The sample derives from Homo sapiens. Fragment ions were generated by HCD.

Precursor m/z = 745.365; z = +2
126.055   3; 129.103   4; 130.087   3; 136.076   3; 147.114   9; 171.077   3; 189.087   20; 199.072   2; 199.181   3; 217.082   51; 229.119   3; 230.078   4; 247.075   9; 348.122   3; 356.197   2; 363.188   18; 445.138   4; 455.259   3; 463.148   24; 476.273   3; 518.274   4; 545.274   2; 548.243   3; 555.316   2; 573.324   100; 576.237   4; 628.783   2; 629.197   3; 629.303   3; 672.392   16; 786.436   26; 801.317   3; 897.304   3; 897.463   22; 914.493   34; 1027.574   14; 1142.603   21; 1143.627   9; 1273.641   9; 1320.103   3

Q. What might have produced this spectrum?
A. SEMDIQNVPLSEK
Confidence: 99%

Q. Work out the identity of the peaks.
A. 147.114 is y1 | 363.188 is y3 | 476.273 is y4 | 573.324 is y5 | 672.392 is y6 | 786.436 is y7 | 914.493 is y8 | 1027.574 is y9 | 1142.603 is y10 | 1273.641 is y11 | 217.082 is b2 | 348.122 is b3 | 463.148 is b4 | 576.237 is b5 | 129.103 is y1-H2O | 130.087 is y1-NH3 | 555.316 is y5-H2O | 897.463 is y8-NH3 | 199.072 is b2-H2O | 445.138 is b4-H2O | 801.317 is b7-NH3 | 189.087 is a2 | 229.119 is int(DI) | 247.075 is int(MD) | 455.259 is int(IQNV)

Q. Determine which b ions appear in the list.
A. b2, b3, b4 and b5.

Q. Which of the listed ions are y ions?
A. y1, y3, y4, y5, y6, y7, y8, y9, y10 and y11.